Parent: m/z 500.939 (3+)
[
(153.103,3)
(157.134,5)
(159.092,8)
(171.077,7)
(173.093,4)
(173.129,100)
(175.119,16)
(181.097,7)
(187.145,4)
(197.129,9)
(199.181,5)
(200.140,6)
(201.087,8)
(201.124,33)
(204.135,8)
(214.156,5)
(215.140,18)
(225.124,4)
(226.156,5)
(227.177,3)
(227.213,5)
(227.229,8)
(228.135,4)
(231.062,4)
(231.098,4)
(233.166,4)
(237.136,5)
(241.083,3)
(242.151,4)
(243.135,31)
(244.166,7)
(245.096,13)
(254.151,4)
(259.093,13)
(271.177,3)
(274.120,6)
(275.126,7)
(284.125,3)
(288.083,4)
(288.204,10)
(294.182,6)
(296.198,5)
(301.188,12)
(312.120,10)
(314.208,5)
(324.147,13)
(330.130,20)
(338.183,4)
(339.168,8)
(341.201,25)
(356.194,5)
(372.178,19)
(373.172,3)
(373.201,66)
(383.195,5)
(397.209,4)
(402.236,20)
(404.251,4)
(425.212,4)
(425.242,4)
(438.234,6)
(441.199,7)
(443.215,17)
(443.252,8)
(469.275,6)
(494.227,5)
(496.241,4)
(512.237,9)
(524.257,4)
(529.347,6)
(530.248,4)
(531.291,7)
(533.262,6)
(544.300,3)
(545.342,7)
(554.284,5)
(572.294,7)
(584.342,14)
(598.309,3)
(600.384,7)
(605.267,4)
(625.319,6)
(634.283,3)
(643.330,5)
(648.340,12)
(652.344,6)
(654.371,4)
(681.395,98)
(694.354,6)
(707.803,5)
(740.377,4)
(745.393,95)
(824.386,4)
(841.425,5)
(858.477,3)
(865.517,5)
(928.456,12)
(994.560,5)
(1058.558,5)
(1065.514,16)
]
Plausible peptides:
#1 SIIEEAIPM[Oxidation]VTGPK - 99%
Mods: oxidation on M9; Molecular formula: C66H113N15O22S; Monoisotopic mass: 1499.7905 Da; Backbone bonds with an ion: 10 of 13; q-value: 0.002; Protein: Vitellogenin 5 precursor (vtg5, A0A8M1N6R0); Precursor neutral mass: 1499.795 Da; Residues whose order the peaks leave open: S1-I2, M9-V10, P13-K14
Assignments: 244.166 = y2, 301.188 = y3, 402.236 = y4, 648.340 = y6, 745.393 = y7, 373.201 = y7++, 858.477 = y8, 1058.558 = y10, 201.124 = b2, 314.208 = b3, 443.252 = b4, 572.294 = b5, 643.330 = b6, 226.156 = y2-H2O, 242.151 = y5-H2O++, 584.342 = y6-CH4SO, 681.395 = y7-CH4SO, 341.201 = y7-CH4SO++, 865.517 = y9-CH4SO, 994.560 = y10-CH4SO, 296.198 = b3-H2O, 425.242 = b4-H2O, 554.284 = b5-H2O, 625.319 = b6-H2O, 173.129 = a2, 544.300 = a5, 312.120 = internal-EEA-H2O, 330.130 = internal-EEA, 372.178 = internal-IEE, 443.215 = internal-IEEA

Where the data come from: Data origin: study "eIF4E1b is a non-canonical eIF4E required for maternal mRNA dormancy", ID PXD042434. The sample is from Danio rerio. The sample was digested using trypsin. The fragmentation method was HCD.